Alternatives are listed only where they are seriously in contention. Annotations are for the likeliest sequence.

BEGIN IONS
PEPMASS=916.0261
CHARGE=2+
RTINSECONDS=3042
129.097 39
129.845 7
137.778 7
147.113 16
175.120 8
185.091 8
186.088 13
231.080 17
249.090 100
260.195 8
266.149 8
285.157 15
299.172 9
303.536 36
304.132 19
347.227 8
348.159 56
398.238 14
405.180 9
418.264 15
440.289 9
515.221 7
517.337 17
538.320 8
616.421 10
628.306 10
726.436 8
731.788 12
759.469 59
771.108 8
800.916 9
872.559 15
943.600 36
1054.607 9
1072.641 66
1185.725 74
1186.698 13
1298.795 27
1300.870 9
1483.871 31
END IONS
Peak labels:
- y(1), 147.113
- b(2)-CH4SO, 185.091
- internal-GQ, 186.088
- b(2)-H2O, 231.080
- b(2), 249.090
- y(2), 260.195
- internal-VGQ, 285.157
- internal-GQL, 299.172
- y(3), 347.227
- b(3), 348.159
- internal-VGQL, 398.238
- b(4), 405.180
- y(4), 418.264
- b(5)-H2O, 515.221
- y(5), 517.337
- b(6)-H2O, 628.306
- y(8), 759.469
- y(9), 872.559
- y(10), 943.600
- y(11)-H2O, 1054.607
- y(11), 1072.641
- y(12), 1185.725
- y(13), 1298.795
- y(15), 1483.871
Ranked matches: {"M(+15.99)TVGQLIEAIGGKVASLK": "99%"}
Mods: oxidation on M1 | Calculated mass: 1830.0285 Da | Precursor mass error: +5.0 ppm | Intensity explained: 76% | Bonds covered: 14 of 17 | Observed mass: 1830.038 Da

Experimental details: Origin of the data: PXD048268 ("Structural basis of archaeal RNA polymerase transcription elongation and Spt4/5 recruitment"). Sampled organism(s): Pyrococcus furiosus. Sample details: material: His-tag affinity eluate from cell lysate; genotype: His-tagged rpoD (RNA polymerase subunit D); treatment: pulldown bait: His-tagged RNA polymerase; time: 12 hours growth; medium: half-strength SME with yeast extract, peptone, pyruvate; setting: 95 °C, anaerobic. Proteins were subjected to digestion with trypsin. Spectra from Q Exactive HF.